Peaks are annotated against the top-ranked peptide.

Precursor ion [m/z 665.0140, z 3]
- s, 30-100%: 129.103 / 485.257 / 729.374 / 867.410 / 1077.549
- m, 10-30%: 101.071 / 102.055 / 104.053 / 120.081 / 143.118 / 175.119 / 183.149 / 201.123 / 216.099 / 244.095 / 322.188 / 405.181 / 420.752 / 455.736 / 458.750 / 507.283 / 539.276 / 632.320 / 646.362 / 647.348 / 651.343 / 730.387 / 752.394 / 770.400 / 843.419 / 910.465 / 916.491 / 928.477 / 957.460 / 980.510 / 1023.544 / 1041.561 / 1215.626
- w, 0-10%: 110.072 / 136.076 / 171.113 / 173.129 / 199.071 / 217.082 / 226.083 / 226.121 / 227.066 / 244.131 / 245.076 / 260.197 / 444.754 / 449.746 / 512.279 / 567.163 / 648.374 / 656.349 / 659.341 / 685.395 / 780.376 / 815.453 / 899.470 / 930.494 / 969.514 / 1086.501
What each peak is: 101.071: imm Q; 102.055: imm E; 104.053: imm M; 120.081: imm F; 260.197: y2; 449.746: b8-H2O^2+; 458.750: b8^2+; 507.283: b9^2+; 539.276: y9^2+; 651.343: y5; 659.341: parent-NH3^3+; 780.376: y6; 815.453: b7; 867.410: y7; 899.470: b8-NH3; 916.491: b8; 980.510: y8; 1077.549: y9
Proposed peptide: KGLKEQMTPLSEFEDKL
P(correct): 0.90
Modifications: none | Formula: C88H145N21O29S | Theoretical neutral mass: 1992.0238 Da | Mass error: -1.8 ppm | Order taken from the database: K1-M7, F13-D15, K16-L17
Probable co-eluting peptide: EDENNPFYFR, charge 2, m/z 665.79; its peaks: 175.119: y1; 245.076: b2; 322.188: y2; 632.320: y4; 729.374: y5; 843.419: y6; 957.460: y7; 1086.501: y8

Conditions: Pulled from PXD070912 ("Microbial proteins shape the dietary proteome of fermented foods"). Conditions of this sample: material: tempeh; extract: SDS lysate, S-Trap tryptic peptides. Cleaved with trypsin. Spectra from Orbitrap Exploris 480, fragmentation method HCD.